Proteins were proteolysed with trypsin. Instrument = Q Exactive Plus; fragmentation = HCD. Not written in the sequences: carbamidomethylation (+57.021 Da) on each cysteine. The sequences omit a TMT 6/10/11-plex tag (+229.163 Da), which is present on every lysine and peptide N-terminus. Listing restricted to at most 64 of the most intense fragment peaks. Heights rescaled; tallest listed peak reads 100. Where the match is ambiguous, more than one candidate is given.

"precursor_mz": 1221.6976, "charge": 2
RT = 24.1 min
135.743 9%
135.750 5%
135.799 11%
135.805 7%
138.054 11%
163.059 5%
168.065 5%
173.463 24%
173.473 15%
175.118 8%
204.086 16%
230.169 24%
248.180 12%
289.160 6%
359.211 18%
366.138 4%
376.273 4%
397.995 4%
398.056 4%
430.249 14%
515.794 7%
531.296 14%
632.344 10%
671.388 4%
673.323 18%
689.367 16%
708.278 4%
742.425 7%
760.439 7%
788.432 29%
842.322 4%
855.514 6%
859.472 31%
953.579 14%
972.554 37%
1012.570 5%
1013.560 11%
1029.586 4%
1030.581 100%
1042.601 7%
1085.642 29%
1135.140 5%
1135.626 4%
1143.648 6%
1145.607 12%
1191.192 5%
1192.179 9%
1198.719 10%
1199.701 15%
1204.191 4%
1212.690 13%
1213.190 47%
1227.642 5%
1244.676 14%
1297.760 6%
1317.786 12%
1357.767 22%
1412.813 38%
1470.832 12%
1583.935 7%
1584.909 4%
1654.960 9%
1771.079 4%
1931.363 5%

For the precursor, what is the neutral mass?
(m/z − 1.00728) × 2 = 2441.381 Da.

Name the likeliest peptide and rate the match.
EATTGVALIIVDKPTGENR, near certain

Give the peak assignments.
y1 = 175.12 | tag ion = 230.17 | y2 = 289.16 | b1 = 359.21 | b2 = 430.25 | b3 = 531.30 | b4 = 632.34 | internal-DKPT = 671.39 | y6 = 673.32 | b5 = 689.37 | a6 = 760.44 | b6 = 788.43 | b7 = 859.47 | b8 = 972.55 | y7-H2O = 1012.57 | y7-NH3 = 1013.56 | y7 = 1030.58 | y18²⁺ = 1042.60 | b9 = 1085.64 | y8 = 1145.61 | b10 = 1198.72 | parent-H2O²⁺ = 1212.69 | parent-NH3²⁺ = 1213.19 | y9-NH3 = 1227.64 | y9 = 1244.68 | y10 = 1357.77 | b12 = 1412.81 | y11 = 1470.83 | y12 = 1583.94 | y13 = 1654.96

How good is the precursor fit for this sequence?
Using the theoretical m/z of 1221.7020, one obtains an error of -3.6 ppm.

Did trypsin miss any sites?
No site was missed.

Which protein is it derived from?
Ribokinase (CTHT_0030580, G0S3T6, Chaetomium thermophilum), residues 109 to 127.

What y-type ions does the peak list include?
y1, y2, y6, y7, y8, y9, y10, y11, y12, y13 and y18.